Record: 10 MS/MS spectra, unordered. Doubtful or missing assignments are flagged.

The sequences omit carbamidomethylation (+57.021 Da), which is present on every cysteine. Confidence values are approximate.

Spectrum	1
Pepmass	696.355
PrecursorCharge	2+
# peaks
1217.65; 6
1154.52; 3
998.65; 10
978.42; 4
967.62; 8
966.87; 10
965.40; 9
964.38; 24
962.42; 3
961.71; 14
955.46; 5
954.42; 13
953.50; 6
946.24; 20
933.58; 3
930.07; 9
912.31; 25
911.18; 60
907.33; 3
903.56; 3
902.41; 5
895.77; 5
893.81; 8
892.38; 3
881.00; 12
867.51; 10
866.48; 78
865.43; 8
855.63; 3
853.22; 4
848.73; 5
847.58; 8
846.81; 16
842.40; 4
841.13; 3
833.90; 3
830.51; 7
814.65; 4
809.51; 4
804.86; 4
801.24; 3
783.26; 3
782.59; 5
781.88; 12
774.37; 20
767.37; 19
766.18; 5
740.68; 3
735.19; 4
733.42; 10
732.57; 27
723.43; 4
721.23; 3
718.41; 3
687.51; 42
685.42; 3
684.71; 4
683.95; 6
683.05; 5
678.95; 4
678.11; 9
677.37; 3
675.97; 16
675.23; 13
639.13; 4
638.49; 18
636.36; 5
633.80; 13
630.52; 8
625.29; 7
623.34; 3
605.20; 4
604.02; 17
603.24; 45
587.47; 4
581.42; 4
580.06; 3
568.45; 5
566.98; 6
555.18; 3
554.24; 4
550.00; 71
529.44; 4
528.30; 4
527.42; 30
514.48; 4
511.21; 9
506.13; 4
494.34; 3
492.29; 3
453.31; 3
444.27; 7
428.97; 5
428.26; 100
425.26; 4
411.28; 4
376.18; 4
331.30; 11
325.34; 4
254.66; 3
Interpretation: LATQAS[+79.9663]GGVVPGVR - 0.90; alternatively LAT[+79.9663]QASGGVVPGVR - 0.10
The fragments leave the site open.
Matched peaks (best match):
- 428.26: y4
- 866.48: b10-H3PO4
- 687.51: parent-H2O++
- 527.42: y5
- 964.38: b10
- 767.37: b9-H3PO4
- 331.30: y3
- 867.51: b10-H3PO4 13C
- 965.40: b10 13C
- 865.43: b9
- 1217.65: b13
- 723.43: y8-NH3
- 809.51: y9-H3PO4
- 554.24: b6-H3PO4
- 411.28: y4-NH3
- 978.42: y10
- 528.30: y5 13C

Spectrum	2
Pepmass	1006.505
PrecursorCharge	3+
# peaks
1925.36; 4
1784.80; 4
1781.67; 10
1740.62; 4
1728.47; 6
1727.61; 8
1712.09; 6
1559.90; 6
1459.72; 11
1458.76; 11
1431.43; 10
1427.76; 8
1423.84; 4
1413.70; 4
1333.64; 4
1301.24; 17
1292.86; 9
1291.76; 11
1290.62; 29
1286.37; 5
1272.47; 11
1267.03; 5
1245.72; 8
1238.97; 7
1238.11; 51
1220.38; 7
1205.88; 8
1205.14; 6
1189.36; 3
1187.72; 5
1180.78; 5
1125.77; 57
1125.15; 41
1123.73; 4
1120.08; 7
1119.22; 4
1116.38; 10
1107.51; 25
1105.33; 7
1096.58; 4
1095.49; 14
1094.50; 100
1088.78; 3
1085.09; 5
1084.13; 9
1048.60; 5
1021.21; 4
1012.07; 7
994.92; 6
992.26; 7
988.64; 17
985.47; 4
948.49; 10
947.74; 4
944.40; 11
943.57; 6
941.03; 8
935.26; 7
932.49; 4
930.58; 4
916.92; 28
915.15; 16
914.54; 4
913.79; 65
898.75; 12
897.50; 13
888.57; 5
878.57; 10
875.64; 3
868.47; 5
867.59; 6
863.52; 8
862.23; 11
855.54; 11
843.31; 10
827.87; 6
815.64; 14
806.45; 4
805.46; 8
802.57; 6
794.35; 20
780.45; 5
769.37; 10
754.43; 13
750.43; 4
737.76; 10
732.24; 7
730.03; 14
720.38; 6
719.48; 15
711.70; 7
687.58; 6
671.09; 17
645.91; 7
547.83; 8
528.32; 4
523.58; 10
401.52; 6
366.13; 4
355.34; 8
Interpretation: TAFGS[+79.9663]PQPEPLPEKPAPVPAATPEVNPAK - 0.75; alternatively T[+79.9663]AFGSPQPEPLPEKPAPVPAATPEVNPAK - 0.20
The fragments leave the site open.
Matched peaks (best match):
- 1094.50: y11
- 913.79: b18-H3PO4++
- 1238.11: y24++
- 1125.15: y22++
- 1290.62: y13
- 1107.51: b11-H3PO4
- 794.35: y16++
- 1095.49: y11 13C
- 730.03: y15++
- 815.64: b16-H3PO4++
- 754.43: y7
- 897.50: b9-H3PO4
- 1291.76: y13 13C
- 1458.76: y15 or y28++
- 855.54: y8 or b16-H2O++
- 1272.47: y25-H3PO4++ or y13-H2O
- 769.37: b7
- 1431.43: b13
- 1727.61: b16
- 1245.72: b24++
- 547.83: y11++
- 1012.07: y20++
- 645.91: y13++
- 1728.47: b16 13C
- 528.32: y5
- 1333.64: b13-H3PO4
- 1189.36: y23++

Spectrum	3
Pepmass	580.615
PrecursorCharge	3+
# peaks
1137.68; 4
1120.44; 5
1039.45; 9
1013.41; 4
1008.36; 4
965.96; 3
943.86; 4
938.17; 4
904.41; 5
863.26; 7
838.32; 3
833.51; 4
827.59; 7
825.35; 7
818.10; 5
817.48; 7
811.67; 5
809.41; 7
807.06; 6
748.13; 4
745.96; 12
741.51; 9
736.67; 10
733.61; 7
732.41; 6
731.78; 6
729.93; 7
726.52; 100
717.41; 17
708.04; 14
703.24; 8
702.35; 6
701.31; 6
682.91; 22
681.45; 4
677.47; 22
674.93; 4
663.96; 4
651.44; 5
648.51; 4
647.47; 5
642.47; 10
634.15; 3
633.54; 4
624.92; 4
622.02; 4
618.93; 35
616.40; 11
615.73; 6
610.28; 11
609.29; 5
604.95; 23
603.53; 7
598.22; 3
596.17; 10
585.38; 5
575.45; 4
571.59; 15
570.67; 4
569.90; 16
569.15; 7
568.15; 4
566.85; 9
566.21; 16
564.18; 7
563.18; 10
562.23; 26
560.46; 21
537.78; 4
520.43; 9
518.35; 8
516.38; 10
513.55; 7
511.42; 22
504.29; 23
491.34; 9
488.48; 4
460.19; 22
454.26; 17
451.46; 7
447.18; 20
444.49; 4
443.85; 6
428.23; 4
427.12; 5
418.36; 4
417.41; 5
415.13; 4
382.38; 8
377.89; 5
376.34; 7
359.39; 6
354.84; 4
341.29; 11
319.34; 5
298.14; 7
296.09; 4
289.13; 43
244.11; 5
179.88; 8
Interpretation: S[+79.9663]ASLGLGGLATEVGASGGR - 0.80; alternatively SAS[+79.9663]LGLGGLATEVGASGGR - 0.20
The fragments leave the site open.
Matched peaks (best match):
- 726.52: b16++
- 289.13: y3
- 618.93: b13++
- 504.29: y6
- 677.47: b16-H3PO4++
- 682.91: b15++
- 560.46: b12-H2O++
- 447.18: y5
- 717.41: b16-H2O++
- 454.26: b10++
- 566.21: y13++
- 708.04: y16++
- 745.96: b17-H2O++
- 341.29: b4-H3PO4
- 642.47: y15-H2O++
- 520.43: b12-H3PO4++
- 1039.45: b12-H3PO4
- 809.41: b10-H3PO4
- 298.14: a3
- 732.41: y8
- 651.44: y15++
- 609.29: b6
- 904.41: y10
- 537.78: y12++
- 1008.36: b11
- 833.51: y9

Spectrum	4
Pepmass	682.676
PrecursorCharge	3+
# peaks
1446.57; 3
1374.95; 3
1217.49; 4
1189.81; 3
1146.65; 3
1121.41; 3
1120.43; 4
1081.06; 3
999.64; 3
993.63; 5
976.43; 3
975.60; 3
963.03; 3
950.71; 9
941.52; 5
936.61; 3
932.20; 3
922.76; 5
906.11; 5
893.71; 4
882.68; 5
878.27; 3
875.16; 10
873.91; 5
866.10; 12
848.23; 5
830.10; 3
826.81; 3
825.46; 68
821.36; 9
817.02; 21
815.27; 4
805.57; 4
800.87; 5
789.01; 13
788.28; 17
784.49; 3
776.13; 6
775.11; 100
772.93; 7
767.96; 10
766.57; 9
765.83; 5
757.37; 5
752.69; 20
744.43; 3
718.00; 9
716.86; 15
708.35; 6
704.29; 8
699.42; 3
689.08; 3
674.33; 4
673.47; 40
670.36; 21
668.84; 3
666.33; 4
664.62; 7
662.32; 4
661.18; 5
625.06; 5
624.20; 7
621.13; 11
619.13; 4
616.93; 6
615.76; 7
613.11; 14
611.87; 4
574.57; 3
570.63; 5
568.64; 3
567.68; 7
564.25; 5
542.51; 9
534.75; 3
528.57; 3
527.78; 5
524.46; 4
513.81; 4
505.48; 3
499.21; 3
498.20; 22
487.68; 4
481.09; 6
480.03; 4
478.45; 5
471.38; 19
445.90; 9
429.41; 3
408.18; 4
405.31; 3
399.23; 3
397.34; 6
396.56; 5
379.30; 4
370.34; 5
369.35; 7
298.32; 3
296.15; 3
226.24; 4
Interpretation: ALLVTPPEATS[+79.9663]ESGAAPAGVK - 0.85; alternatively ALLVTPPEATSES[+79.9663]GAAPAGVK - 0.10
The fragments leave the site open.
Matched peaks (best match):
- 775.11: y16++
- 825.46: y17++
- 498.20: b5
- 670.36: y8
- 752.69: b15++
- 471.38: y5
- 788.28: b16++ or b17-H3PO4++
- 613.11: y7 or y13++
- 866.10: y18-H2O++
- 875.16: y18++
- 950.71: b20++
- 542.51: y6
- 821.36: b8
- 397.34: b4
- 993.63: b10
- 564.25: y13-H3PO4++
- 757.37: y9
- 499.21: b5 13C

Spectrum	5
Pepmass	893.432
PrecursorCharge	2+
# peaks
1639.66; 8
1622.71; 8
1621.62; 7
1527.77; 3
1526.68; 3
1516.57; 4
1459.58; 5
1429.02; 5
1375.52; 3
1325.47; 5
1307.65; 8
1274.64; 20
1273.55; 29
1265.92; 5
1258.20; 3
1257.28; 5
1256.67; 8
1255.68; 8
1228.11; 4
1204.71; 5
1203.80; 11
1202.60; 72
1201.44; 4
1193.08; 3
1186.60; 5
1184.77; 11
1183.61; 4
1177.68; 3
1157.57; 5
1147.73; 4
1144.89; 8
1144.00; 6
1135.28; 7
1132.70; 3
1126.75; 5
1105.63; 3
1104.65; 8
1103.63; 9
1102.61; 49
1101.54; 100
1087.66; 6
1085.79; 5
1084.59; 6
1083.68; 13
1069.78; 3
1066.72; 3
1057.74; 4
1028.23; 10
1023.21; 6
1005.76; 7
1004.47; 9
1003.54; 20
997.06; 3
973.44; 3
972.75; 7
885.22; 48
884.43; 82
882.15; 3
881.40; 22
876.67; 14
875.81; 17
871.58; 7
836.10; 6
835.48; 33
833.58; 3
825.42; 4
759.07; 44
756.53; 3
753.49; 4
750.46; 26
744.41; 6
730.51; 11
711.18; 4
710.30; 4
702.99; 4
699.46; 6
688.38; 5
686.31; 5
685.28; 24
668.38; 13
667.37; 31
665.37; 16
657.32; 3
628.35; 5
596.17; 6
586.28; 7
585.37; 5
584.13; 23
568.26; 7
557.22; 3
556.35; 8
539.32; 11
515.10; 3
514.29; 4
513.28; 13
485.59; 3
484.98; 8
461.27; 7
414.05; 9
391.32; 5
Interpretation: VAVGWATPT[+79.9663]GTGFNSLK - 0.60; alternatively VAVGWATPTGT[+79.9663]GFNSLK - 0.35
The fragments leave the site open.
Matched peaks (best match):
- 1101.54: y10
- 884.43: parent-H2O++
- 1202.60: y11
- 1102.61: y10 13C
- 759.07: y14++
- 667.37: b7-H2O
- 1273.55: y12
- 685.28: b7
- 584.13: b6
- 1003.54: y10-H3PO4
- 1274.64: y12 13C
- 665.37: y6
- 668.38: b7-H2O 13C
- 513.28: b5
- 730.51: y13++
- 1004.47: y9
- 556.35: a6
- 1307.65: b13-H2O
- 1622.71: b16-NH3
- 1639.66: b16
- 461.27: y4
- 1459.58: y13
- 686.31: b7 13C
- 514.29: b5 13C
- 657.32: a7
- 1526.68: b15
- 1527.77: b15 13C

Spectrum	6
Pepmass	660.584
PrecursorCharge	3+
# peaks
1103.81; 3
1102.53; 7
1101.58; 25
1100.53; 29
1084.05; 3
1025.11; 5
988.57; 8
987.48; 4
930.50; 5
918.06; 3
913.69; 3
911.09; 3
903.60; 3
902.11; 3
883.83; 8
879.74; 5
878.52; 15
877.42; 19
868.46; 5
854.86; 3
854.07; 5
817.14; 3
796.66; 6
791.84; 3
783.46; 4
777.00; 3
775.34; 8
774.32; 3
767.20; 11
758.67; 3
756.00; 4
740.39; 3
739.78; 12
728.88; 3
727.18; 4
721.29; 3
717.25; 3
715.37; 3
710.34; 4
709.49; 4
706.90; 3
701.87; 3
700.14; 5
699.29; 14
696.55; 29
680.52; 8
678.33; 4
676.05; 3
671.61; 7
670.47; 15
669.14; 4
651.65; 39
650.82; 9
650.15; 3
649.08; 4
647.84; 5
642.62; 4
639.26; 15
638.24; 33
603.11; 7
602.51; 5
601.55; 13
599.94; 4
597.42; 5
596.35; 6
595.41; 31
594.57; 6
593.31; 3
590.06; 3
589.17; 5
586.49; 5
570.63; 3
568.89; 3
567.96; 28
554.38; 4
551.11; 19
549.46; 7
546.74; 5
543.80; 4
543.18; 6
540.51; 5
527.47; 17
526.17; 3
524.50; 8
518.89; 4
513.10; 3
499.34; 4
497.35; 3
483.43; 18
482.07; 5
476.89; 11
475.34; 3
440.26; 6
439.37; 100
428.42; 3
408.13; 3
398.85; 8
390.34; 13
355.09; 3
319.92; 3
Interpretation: [+42.0106]-S[+79.9663]DS[+79.9663]EEDYRPTAPSAPR - 0.40; alternatively [+42.0106]-SDS[+79.9663]EEDYRPTAPS[+79.9663]APR - 0.10; alternatively [+42.0106]-S[+79.9663]DSEEDYRPTAPS[+79.9663]APR - 0.05; alternatively none of these - 0.45
The fragments leave the site open.
Matched peaks (best match):
- 527.47: y5
- 699.29: y7
- 476.89: y9++
- 398.85: y8++
- 680.52: y12++
- 700.14: y7 13C
- 543.80: b8-H3PO4++
- 678.33: b11-H3PO4++

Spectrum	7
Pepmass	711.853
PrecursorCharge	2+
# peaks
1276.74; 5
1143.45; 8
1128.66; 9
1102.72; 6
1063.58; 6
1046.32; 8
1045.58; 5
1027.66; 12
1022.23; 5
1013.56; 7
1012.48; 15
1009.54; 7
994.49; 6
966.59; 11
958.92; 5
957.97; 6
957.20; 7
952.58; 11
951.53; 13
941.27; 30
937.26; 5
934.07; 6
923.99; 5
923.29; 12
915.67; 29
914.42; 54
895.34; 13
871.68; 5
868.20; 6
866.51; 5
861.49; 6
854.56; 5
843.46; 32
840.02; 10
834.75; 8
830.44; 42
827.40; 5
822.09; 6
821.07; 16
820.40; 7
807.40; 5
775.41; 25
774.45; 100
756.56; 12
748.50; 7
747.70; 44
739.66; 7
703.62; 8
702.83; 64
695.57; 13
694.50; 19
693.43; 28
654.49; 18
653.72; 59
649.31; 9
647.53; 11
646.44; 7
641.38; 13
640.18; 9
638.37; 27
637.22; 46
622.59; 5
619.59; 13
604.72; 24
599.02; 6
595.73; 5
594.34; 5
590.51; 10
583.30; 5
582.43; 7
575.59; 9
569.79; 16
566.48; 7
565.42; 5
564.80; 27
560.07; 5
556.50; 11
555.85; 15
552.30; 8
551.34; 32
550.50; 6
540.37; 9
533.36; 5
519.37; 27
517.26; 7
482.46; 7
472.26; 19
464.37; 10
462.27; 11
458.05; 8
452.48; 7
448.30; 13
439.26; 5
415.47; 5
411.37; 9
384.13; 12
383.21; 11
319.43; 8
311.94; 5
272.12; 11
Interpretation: VPTLAS[+79.9663]PSAASVSR - 0.85; alternatively VPTLASPS[+79.9663]AASVSR - 0.10
The fragments leave the site open.
Matched peaks (best match):
- 774.45: y8
- 702.83: parent-H2O++
- 914.42: y10-H3PO4
- 551.34: b6-H3PO4
- 843.46: y9-H3PO4
- 941.27: y9
- 519.37: y5
- 775.41: y8 13C
- 1012.48: y10
- 448.30: y4
- 1027.66: y11-H3PO4
- 383.21: a4
- 590.51: y6
- 464.37: b5-H2O
- 1128.66: y12-H3PO4
- 411.37: b4
- 649.31: b6
- 1143.45: b12-H2O
- 552.30: b6-H3PO4 13C
- 1013.56: y10 13C
- 482.46: b5
- 1063.58: b12-H3PO4
- 994.49: y10-H2O

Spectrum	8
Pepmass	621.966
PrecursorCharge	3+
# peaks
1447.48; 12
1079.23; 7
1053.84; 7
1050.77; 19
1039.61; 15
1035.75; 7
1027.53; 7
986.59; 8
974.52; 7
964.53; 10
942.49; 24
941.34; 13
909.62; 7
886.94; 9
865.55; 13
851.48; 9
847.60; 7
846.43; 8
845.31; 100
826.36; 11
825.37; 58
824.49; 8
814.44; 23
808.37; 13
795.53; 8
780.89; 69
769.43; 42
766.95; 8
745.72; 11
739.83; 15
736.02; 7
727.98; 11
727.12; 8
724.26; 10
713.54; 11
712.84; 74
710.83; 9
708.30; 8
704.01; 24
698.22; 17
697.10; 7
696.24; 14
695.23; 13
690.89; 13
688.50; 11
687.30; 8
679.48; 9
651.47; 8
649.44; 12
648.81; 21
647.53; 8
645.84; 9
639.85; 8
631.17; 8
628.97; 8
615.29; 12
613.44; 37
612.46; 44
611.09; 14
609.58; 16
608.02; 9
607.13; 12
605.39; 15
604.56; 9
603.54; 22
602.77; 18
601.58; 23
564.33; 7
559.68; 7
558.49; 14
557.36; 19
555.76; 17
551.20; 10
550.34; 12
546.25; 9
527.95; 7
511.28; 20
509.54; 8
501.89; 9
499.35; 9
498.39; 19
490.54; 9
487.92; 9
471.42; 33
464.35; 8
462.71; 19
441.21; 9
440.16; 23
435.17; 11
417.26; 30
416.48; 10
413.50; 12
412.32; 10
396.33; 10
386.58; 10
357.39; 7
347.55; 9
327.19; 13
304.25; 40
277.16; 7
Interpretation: AAALLQQEPGAS[+79.9663]TELER - 0.90; alternatively AAALLQQEPGAST[+79.9663]ELER - 0.10
The fragments leave the site open.
Matched peaks (best match):
- 845.31: b16++
- 712.84: y12++
- 780.89: b15++
- 825.37: b8
- 769.43: y13++
- 304.25: y2
- 471.42: y9-H3PO4++ or y8++
- 417.26: y3
- 942.49: y8
- 814.44: y6
- 648.81: y11++
- 1050.77: b11
- 609.58: b12++
- 1039.61: y9
- 611.09: b13-H3PO4++
- 327.19: b4
- 550.34: b6-H2O
- 413.50: b8++
- 826.36: b8 13C
- 546.25: y4
- 679.48: b7-NH3
- 490.54: b10++
- 647.53: y5

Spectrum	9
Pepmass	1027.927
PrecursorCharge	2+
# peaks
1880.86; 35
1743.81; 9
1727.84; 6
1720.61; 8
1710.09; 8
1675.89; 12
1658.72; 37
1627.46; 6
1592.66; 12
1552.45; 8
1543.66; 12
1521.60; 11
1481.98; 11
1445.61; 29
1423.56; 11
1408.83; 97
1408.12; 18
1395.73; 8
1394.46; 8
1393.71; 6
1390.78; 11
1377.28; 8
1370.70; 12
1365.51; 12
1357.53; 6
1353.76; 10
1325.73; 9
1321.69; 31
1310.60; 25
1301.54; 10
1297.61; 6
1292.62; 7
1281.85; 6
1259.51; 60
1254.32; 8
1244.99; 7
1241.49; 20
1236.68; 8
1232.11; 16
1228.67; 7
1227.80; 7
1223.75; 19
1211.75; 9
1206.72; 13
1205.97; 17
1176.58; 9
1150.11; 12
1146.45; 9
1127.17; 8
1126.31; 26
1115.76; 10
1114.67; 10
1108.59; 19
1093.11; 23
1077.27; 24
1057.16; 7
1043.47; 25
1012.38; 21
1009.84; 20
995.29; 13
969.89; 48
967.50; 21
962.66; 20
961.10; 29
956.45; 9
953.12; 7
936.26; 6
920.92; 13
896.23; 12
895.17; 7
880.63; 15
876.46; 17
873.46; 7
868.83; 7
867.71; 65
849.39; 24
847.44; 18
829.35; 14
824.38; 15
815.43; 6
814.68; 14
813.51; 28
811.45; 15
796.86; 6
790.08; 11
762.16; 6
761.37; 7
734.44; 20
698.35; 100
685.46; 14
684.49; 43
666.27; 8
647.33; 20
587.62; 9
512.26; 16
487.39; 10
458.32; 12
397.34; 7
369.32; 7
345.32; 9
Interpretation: AFDEAISDLDS[+79.9663]LGEDSYK - 0.99
Matched peaks:
- 698.35: y6
- 1408.83: y12
- 1259.51: b12-H3PO4
- 1658.72: b15
- 1321.69: y11
- 1445.61: b14-H3PO4
- 1310.60: y12-H3PO4
- 849.39: b8
- 647.33: b6
- 734.44: b7
- 962.66: b9
- 1108.59: y10-H3PO4
- 1223.75: y11-H3PO4
- 512.26: y4
- 880.63: y8-H3PO4
- 811.45: y7
- 995.29: y9-H3PO4
- 1543.66: b14
- 1592.66: y14
- 1423.56: y13-H3PO4
- 1521.60: y13
- 1146.45: b11-H3PO4
- 761.37: y13++
- 397.34: y3
- 796.86: y14++
- 1727.84: b16-H2O
- 1357.53: b12

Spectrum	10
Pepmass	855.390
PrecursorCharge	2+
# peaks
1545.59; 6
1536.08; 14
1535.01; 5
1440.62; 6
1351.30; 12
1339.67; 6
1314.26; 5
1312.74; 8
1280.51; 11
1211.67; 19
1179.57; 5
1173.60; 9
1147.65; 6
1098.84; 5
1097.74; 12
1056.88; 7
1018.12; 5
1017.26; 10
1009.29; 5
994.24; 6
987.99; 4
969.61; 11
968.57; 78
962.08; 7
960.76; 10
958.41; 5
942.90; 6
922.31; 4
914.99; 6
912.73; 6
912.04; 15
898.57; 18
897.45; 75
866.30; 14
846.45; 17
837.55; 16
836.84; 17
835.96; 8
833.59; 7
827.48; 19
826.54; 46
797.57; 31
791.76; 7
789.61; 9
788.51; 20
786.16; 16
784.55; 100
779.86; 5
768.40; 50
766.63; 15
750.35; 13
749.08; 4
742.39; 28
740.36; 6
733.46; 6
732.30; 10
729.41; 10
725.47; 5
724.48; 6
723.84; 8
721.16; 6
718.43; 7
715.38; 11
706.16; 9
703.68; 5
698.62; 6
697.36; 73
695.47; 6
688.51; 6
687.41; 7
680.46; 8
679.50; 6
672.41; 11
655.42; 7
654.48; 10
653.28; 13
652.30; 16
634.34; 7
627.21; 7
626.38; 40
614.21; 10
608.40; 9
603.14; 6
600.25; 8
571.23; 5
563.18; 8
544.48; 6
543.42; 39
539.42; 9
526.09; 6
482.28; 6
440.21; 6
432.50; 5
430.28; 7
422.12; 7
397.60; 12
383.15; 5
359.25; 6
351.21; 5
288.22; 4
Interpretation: TS[+79.9663]ETGGEAAPGELAALR - 0.65; alternatively T[+79.9663]SETGGEAAPGELAALR - 0.30; alternatively TSET[+79.9663]GGEAAPGELAALR - 0.05
The fragments leave the site open.
Matched peaks (best match):
- 968.57: y10
- 897.45: y9
- 826.54: y8
- 543.42: y5
- 742.39: b7
- 1211.67: y13
- 827.48: y8 13C
- 898.57: y9 13C
- 846.45: parent-H2O++
- 866.30: b9-H2O
- 1097.74: y11
- 969.61: y10 13C
- 672.41: y6
- 1280.51: b13
- 715.38: b8-H3PO4
- 729.41: y7
- 1312.74: y14
- 430.28: y4
- 544.48: y5 13C
- 359.25: y3
- 1098.84: y11 13C
- 288.22: y2

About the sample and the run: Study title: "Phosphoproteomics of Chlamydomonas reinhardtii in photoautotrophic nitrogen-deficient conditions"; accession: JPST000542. The study asks which phosphorylation events depend on the kinase TAR1 in Chlamydomonas reinhardtii under photoautotrophic nitrogen-deficient conditions with air containing 5% CO2. Wild type, the tar1-1 mutant and a third line (C1, probably a complemented line) were sampled at 0, 0.5 and 6 h, with four replicates each, for phosphoproteomics. The sample: organism: Chlamydomonas reinhardtii; material: cells; genotype: tar1-1 mutant; medium: photoautotrophic, nitrogen-deficient, air with 5% CO2. Enzyme: trypsin. The instrument in this experiment was LTQ Orbitrap. Fragments were measured at unit resolution, so match them within 0.5 m/z.